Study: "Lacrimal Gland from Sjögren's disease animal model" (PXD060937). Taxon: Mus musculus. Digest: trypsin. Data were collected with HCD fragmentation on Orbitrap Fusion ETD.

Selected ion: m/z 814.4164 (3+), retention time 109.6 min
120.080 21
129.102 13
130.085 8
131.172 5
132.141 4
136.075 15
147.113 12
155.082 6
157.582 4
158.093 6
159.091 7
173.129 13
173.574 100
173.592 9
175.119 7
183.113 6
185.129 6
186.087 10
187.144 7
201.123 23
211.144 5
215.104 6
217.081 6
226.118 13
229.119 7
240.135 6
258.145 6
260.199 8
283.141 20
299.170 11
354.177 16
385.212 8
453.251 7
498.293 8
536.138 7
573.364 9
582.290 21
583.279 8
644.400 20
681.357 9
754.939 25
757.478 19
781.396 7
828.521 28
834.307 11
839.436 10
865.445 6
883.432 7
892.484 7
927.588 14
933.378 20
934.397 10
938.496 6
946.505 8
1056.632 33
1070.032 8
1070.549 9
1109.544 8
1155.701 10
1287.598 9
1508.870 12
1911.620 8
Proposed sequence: NAIDDGC(mmts)VVPGAGAVEVALAEALIK (near certain)
Share of listed intensity explained: 43% | Protein match: T-complex protein 1 subunit zeta (Cct6a, P80317) | Location: 400-424 | Taxon: Mus musculus
Peak assignments:
120.080 21 ?
129.102 13 y1-H2O
130.085 8 y1-NH3
131.172 5 ?
132.141 4 ?
136.075 15 ?
147.113 12 y1
155.082 6 ?
157.582 4 ?
158.093 6 a2
159.091 7 ?
173.129 13 ?
173.574 100 ?
173.592 9 ?
175.119 7 ?
183.113 6 ?
185.129 6 ?
186.087 10 b2
187.144 7 y3 2+
201.123 23 ?
211.144 5 ?
215.104 6 ?
217.081 6 ?
226.118 13 internal PGA
229.119 7 ?
240.135 6 ?
258.145 6 ?
260.199 8 y2
283.141 20 internal PGAG
299.170 11 b3
354.177 16 internal PGAGA
385.212 8 ?
453.251 7 ?
498.293 8 ?
536.138 7 ?
573.364 9 y5
582.290 21 ?
583.279 8 ?
644.400 20 y6
681.357 9 ?
754.939 25 y16 2+
757.478 19 y7
781.396 7 ?
828.521 28 y8
834.307 11 b8
839.436 10 ?
865.445 6 ?
883.432 7 ?
892.484 7 ?
927.588 14 y9
933.378 20 b9
934.397 10 ?
938.496 6 ?
946.505 8 ?
1056.632 33 y10
1070.032 8 ?
1070.549 9 ?
1109.544 8 ?
1155.701 10 y11
1287.598 9 ?
1508.870 12 y16
1911.620 8 ?